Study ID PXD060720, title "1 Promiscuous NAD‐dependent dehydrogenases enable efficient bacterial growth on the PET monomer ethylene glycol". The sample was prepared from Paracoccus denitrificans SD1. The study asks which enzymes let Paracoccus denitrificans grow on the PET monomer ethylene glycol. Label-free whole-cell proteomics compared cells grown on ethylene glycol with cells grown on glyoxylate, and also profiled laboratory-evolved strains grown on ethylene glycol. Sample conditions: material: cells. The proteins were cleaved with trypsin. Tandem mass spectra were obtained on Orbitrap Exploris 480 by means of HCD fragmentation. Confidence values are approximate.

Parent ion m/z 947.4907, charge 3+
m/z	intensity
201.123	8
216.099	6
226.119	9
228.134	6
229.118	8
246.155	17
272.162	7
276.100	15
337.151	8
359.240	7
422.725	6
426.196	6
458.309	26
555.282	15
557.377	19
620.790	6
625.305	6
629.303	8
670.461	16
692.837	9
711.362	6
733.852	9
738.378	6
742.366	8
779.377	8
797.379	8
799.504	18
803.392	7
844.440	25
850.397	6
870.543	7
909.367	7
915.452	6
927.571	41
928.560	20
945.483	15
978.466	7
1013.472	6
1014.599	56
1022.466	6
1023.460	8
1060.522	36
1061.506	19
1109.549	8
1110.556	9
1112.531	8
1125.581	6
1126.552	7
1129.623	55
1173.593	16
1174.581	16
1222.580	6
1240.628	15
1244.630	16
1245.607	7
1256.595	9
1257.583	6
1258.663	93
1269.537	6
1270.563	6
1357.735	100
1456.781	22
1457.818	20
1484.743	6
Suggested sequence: ENKPQAEAQLM[+15.9949]QVVEDSGAELVVLAR
Estimated confidence: firm, 99%
Other candidates: none
Chemical formula: C120H202N34O43S; Calculated monoisotopic mass: 2839.4386 Da; Error: +4.1 ppm; Bond coverage: 16 of 25; Source protein: Formyltetrahydrofolate deformylase (purU, A1B5A6); Position in protein: 144-169; Protein's organism: Paracoccus denitrificans; Precursor neutral mass: 2839.450 Da
What each peak is:
- 246.155: y2
- 359.240: y3
- 458.309: y4
- 557.377: y5
- 670.461: y6
- 799.504: y7
- 870.543: y8
- 927.571: y9
- 1014.599: y10
- 1129.623: y11
- 1258.663: y12
- 1357.735: y13
- 797.379: b7
- 1109.549: b10
- 555.282: b10²⁺
- 1256.595: b11
- 692.837: b12²⁺
- 742.366: b13²⁺
- 226.119: b4-H2O²⁺
- 779.377: b7-H2O
- 850.397: b8-H2O
- 426.196: b8-NH3²⁺
- 978.466: b9-H2O
- 733.852: b13-NH3²⁺
- 216.099: a2
- 201.123: int(VE-CO)
- 228.134: int(QV)
- 229.118: int(VE)
- 276.100: int(M[+15.9949]Q)
- 1110.556: b10 isotope